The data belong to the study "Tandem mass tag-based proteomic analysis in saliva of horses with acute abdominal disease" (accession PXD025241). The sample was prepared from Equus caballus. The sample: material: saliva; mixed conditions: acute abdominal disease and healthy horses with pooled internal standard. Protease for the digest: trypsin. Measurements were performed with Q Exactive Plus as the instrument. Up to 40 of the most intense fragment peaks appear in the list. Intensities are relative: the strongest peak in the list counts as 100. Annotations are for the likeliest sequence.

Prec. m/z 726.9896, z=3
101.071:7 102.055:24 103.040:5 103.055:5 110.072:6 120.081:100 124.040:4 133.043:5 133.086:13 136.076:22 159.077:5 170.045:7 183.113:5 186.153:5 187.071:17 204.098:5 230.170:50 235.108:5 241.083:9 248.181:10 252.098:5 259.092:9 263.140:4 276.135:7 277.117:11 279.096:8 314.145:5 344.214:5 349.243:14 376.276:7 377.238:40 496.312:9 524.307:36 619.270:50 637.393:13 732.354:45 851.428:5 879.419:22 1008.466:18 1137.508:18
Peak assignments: {"immonium F": 120.081, "b3": 619.270, "intact tag": 230.170, "b4": 732.354, "immonium E": 102.055, "immonium Y": 136.076, "b5": 879.419, "b7": 1137.508, "b6": 1008.466, "y2-NH3": 187.071, "internal FE": 277.117, "internal EE": 259.092, "internal EE-H2O": 241.083, "internal YD": 279.096, "immonium Q": 101.071, "internal FQ": 276.135, "y2": 204.098, "immonium C(cam)": 133.043, "b1": 344.214, "y3-H2O": 314.145, "a5": 851.428}
ID: (+229.16)-NC(+57.02)DLFEEVGEYDFQNA
Confidence: probable, 90%
Mods: a TMT 6/10/11-plex tag on the N-terminus and carbamidomethylation on C2
Elemental formula: C92[13C]4H136N21[15N]O34S
Monoisotopic mass: 2177.9415 Da
Share of listed intensity explained: 69%
Backbone bonds with an ion: 7 of 15
Protein: Albumin (ALB, P35747)
Position in protein: 414-429
Organism: Equus caballus
Specificity: one end was not made by the enzyme